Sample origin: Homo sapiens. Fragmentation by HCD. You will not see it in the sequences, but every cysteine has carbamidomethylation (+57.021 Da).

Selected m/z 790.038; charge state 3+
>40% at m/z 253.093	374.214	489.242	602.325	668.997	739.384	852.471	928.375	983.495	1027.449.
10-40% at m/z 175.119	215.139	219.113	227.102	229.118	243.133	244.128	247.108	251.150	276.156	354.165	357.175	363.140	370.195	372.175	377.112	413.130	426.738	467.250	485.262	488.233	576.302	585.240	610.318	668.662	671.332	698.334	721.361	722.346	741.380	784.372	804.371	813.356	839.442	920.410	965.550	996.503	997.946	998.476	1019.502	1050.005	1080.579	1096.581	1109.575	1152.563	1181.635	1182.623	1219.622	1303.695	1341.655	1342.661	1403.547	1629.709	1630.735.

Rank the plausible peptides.
HDQGFLDDVCTDIIHLDAQR (near certain)

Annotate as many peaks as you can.
y1 175.119; int LD 229.118; int IH 251.150; b2 253.093; b3-18 363.140; y6^2+ 370.195; y3 374.214; int CTD 377.112; y7^2+ 426.738; y4 489.242; b5 585.240; y5 602.325; y11^2+ 671.332; b6 698.334; y6 739.384; b7 813.356; y7 852.471; b8 928.375; y8 965.550; b17^2+ 997.946; b9 1027.449; y18-17^2+ 1050.005; y9 1080.579; y10 1181.635; y11 1341.655; y11 isotope 1342.661; b12 1403.547; b14 1629.709

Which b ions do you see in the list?
b2, b5, b6, b7, b8, b9, b12, b14 and b17.

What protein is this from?
ATP-binding cassette sub-family F member 1 (ABCF1, Q8NE71), residues 506 to 525.